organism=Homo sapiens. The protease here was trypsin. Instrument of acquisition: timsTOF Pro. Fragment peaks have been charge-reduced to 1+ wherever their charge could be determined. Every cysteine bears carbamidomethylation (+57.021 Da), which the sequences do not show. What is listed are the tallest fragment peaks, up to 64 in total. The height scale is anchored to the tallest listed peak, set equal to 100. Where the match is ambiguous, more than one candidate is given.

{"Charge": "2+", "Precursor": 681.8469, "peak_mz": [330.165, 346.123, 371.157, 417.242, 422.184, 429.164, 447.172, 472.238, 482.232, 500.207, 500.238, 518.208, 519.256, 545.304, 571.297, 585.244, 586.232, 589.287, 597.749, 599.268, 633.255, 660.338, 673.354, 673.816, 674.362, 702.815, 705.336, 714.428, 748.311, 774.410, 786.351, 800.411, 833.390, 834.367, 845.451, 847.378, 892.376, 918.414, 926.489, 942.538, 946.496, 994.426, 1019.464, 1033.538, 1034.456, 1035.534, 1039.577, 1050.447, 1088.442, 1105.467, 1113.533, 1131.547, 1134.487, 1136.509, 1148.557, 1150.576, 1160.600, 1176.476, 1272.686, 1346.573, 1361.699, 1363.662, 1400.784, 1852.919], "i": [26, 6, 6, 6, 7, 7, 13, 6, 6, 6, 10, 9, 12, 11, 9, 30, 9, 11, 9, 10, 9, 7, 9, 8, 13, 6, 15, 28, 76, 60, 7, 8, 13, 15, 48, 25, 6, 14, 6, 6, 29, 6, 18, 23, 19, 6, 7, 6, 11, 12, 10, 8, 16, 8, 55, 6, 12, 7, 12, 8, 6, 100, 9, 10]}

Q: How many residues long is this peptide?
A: Peptide length = 12 residues.

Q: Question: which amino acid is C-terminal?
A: R = arginine.

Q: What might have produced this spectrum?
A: TLDSTATQQELR - very strong, 99%

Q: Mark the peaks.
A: y3 (417.242), y4 (545.304), y5 (673.354), y6 (774.410), y7 (845.451), y8 (946.496), y9 (1033.538), y10 (1148.557), b3 (330.165), b6 (589.287), y10-NH3 (1131.547), b5-H2O (500.238)